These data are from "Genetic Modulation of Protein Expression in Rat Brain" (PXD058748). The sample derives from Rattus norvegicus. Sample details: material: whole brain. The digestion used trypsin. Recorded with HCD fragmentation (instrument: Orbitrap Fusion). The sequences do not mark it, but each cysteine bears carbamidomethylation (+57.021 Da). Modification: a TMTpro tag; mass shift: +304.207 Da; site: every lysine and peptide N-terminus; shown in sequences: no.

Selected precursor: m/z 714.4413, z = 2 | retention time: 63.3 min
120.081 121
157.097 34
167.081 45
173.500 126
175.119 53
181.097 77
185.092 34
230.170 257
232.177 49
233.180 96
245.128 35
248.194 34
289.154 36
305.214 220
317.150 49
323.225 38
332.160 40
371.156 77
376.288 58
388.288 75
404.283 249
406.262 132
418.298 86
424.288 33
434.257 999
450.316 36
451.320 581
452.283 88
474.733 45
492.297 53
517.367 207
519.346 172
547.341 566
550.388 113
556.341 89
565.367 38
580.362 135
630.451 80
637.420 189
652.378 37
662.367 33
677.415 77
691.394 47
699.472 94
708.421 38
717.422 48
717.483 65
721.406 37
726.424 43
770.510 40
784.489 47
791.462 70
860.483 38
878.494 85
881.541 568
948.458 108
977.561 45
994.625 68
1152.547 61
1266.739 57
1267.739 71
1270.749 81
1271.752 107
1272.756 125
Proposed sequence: EIPFSVK - 80%; ELPFSVK - 20%
I/L variants: identical fragment masses.
Neutral mass: 1426.868 Da
Matched peaks for the leading candidate:
434.257 → b1
451.320 → y1
881.541 → y5
547.341 → b2
305.214 → tag ion
637.420 → y3
519.346 → a2
406.262 → a1
120.081 → Imm-F
550.388 → y2
878.494 → b5
791.462 → b4
994.625 → y6
784.489 → y4
977.561 → b6
332.160 → int. PFS
860.483 → b5-18
245.128 → int. PF